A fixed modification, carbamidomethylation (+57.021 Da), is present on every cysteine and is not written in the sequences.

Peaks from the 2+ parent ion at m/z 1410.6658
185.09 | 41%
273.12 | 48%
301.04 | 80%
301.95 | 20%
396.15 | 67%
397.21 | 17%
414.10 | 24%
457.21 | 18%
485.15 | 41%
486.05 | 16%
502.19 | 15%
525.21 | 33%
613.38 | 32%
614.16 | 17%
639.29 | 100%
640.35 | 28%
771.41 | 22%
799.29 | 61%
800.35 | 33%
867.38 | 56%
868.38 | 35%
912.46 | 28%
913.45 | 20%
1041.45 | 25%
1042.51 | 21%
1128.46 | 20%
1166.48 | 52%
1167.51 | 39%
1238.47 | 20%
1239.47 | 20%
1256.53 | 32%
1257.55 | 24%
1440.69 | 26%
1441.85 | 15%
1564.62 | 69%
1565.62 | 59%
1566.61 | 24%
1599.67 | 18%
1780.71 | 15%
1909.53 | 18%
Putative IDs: {"HYLAQWIESQPWDAIDLDNPQDR[Label:13C(6)15N(4)]": "confident"}
Modified residues: a heavy SILAC label on R23; Elemental formula: C120[13C]6H180N30[15N]4O40; Calculated mass: 2819.3179 Da; Share of listed intensity explained: 86%; Cleavages seen: 14 of 22; Source protein: Signal transducer and activator of transcription 5A (STAT5A, P42229); Position in protein: 32-54; Measured neutral mass: 2819.317 Da; Stretches of unproven order: H1-Y2, P11-D13, A14-D16, L17-D18, P20-D22
Fragment ions:
| m/z | ion |
|---|---|
| 185.09 | y1 |
| 525.21 | y4 |
| 639.29 | y5 |
| 867.38 | y7 |
| 1166.48 | y10 |
| 1564.62 | y13 |
| 301.04 | b2 |
| 414.10 | b3 |
| 485.15 | b4 |
| 613.38 | b5 |
| 799.29 | b6 |
| 912.46 | b7 |
| 1041.45 | b8 |
| 1128.46 | b9 |
| 1256.53 | b10 |
| 396.15 | b3-H2O |
| 1238.47 | b10-H2O |
| 1239.47 | b10-NH3 |
| 273.12 | a2 |
| 457.21 | a4 |
| 771.41 | a6 |
| 397.21 | b3-H2O 13C |
| 486.05 | b4 13C |
| 640.35 | y5 13C |
| 800.35 | b6 13C |
| 868.38 | y7 13C |
| 913.45 | b7 13C |
| 1167.51 | y10 13C |
| 1257.55 | b10 13C |
| 1565.62 | y13 13C |

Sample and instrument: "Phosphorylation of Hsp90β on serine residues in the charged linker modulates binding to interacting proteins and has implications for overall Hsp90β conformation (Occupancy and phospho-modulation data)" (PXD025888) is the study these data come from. The sample was taken from Homo sapiens. Spectra from Orbitrap Fusion. Low-resolution MS/MS; allow 0.5 m/z on fragment masses.